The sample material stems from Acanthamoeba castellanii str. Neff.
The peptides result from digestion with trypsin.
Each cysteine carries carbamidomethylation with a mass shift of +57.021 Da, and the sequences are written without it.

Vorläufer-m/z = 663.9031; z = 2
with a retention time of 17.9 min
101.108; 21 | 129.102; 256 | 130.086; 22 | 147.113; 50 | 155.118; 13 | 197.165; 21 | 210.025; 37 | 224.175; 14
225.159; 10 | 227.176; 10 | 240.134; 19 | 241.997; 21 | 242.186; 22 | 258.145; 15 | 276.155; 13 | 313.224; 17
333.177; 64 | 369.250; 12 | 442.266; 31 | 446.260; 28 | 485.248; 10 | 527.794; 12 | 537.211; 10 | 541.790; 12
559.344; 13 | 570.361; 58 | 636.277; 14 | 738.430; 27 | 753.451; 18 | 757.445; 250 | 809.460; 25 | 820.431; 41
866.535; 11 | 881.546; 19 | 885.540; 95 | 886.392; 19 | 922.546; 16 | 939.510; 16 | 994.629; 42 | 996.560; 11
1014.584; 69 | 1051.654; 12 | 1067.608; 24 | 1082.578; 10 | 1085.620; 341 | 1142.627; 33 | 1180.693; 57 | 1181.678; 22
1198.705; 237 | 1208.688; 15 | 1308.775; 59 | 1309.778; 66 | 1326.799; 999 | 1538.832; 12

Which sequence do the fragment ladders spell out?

Charge 2+ and m/z 663.9031 put the neutral mass of the precursor at 1325.792 Da.

With water plus a proton (19.018) as the starting point, the y ladder from the C-terminus reads:
y1 147.113: +128.095 = K
y2 276.155: +129.042 = E
y3 333.177: +57.022 = G
y4 446.260: +113.083 = L/I
y5 559.344: +113.084 = L/I
y7 757.445: +198.101 = a gap (could be P + T, in either order)
y8 885.540: +128.095 = K
y9 1014.584: +129.044 = E
y10 1085.620: +71.036 = A
y11 1198.705: +113.085 = L/I
Spacing between the final y ion and MH+: 128.09 = K

b-ion ladder, read starting at the N-terminus, from a single proton (1.007):
b2 242.186: +241.179 = a gap (could be K + L/I, in either order)
b3 313.224: +71.038 = A
b4 442.266: +129.042 = E
b5 570.361: +128.095 = K
b? 881.546: +311.185 = a gap that this step does not resolve
b? 994.629: +113.083 = L/I
b? 1051.654: +57.025 = G
b? 1180.693: +129.039 = E
From the end of the b ladder to the whole peptide (MH+, less water): 128.10 = K

From these steps alone: KLAEK[198.101 Da]LLGEK. I and L are not distinguished.

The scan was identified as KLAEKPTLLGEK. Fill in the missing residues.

PT weighs 198.100, for the gap of 198.101.
The peptide's calculated mass is 1325.792 Da.

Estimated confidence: confident
Identified fragments:
a_1 101.108
y_1-H2O 129.102
y_1-NH3 130.086
y_1 147.113
b_2-H2O 224.175
b_2-NH3 225.159
internal LL 227.176
b_2 242.186
y_2-H2O 258.145
y_2 276.155
b_3 313.224
y_3 333.177
b_4 442.266
y_4 446.260
y_5 559.344
b_5 570.361
y_7 757.445
b_8 881.546
y_8 885.540
b_9 994.629
y_9 1014.584
b_10 1051.654
y_10-H2O 1067.608
y_10 1085.620
b_11 1180.693
y_11-NH3 1181.678
y_11 1198.705
prec 1326.799